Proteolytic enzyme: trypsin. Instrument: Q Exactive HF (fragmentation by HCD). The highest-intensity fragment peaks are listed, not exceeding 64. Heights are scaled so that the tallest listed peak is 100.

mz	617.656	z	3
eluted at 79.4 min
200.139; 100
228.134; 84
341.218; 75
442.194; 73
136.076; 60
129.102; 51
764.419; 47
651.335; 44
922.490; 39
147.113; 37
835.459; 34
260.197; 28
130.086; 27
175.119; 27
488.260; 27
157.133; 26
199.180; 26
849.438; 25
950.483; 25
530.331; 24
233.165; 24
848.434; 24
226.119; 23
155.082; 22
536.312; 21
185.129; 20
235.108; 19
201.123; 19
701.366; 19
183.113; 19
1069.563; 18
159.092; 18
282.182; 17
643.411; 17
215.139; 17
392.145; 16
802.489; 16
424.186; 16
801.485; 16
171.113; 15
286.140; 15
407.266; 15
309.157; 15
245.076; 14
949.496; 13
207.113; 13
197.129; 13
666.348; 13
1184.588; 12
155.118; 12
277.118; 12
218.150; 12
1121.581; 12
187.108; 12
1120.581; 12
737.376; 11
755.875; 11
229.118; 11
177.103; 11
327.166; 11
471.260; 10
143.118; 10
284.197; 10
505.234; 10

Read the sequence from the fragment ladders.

Precursor m/z 617.656, charge 3+, neutral mass 1849.946 Da.

The y ions, taken from the C-terminus, build up from water plus a proton (19.018):
y1 147.113: +128.095 = K
y2 260.197: +113.084 = L/I
y3 407.266: +147.069 = F
y4 536.312: +129.046 = E
y5 651.335: +115.023 = D
y6 764.419: +113.084 = L/I
y7 835.459: +71.040 = A
y8 922.490: +87.031 = S
y9 1069.563: +147.073 = F
y10 1184.588: +115.025 = D
What remains between the final y ion and the whole peptide (MH+)? 666.37 = unidentified residues

b series (read from the N-terminus; start 1.007, a proton):
b2 228.134: +227.127 = possibly A + R, or L/I + N, or Q + V
b3 341.218: +113.084 = L/I

The complement of y 1184.588 lies 326.15 from b 341.218: unidentified residues

Reading, N- to C-terminus: {227.127}L{326.15}DFSALDEFLK (unresolved stretches are given as masses). Mass does not tell L from I, so L stands for either.

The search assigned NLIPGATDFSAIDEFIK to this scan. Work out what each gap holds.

227.127 Da is NL, whose residues add up to 227.127.
326.15 Da is PGAT, whose residues add up to 326.159.
Whole peptide: calculated 1849.946 Da, measured 1849.946.

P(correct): 99%
Fragment matches: y1 = 147.113, y2 = 260.197, y3 = 407.266, y4 = 536.312, y5 = 651.335, y6 = 764.419, y7 = 835.459, y8 = 922.490, y9 = 1069.563, y10 = 1184.588, y14 2+ = 755.875, b2 = 228.134, b3 = 341.218, y1-H2O = 129.102, y1-NH3 = 130.086, a2 = 200.139, int(PGA) = 226.119, int(PGAT) = 327.166, int(DEF) = 392.145, int(PGATD) = 442.194, int(IDEF) = 505.234